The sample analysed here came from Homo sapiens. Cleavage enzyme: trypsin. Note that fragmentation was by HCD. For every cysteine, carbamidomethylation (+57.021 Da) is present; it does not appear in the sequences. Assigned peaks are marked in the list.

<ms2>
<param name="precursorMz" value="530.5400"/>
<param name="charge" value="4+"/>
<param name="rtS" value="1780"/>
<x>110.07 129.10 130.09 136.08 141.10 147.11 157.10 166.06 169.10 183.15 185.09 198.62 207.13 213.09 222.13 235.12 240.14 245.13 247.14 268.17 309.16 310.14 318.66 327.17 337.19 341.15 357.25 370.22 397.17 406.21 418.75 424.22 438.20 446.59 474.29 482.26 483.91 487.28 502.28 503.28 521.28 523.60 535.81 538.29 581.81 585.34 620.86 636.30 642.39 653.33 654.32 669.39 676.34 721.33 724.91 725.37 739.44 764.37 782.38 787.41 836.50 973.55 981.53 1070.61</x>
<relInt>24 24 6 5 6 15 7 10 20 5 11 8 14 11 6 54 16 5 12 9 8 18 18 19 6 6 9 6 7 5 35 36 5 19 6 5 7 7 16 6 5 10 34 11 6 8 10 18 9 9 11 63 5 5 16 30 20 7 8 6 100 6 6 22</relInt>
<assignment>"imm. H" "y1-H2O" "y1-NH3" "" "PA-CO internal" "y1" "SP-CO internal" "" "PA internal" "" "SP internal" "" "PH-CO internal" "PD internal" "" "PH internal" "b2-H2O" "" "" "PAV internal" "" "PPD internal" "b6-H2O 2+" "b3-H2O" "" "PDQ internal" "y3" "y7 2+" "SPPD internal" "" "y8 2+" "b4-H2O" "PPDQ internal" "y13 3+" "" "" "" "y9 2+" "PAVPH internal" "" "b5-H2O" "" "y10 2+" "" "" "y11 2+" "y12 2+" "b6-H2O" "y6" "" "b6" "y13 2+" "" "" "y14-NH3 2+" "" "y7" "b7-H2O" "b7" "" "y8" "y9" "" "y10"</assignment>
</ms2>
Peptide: EKSPPDQPAVPHPPPSTPIK
Confidence: very strong
Mass error: +9.4 ppm | Bonds covered: 11 of 19 | Source protein: Alpha-adducin (ADD1, P35611) | Protein positions: 598-617 | Organism: Homo sapiens | Measured neutral mass: 2118.131 Da | Order not fixed by the main ion series: E1-D6, P15-T17, P18-I19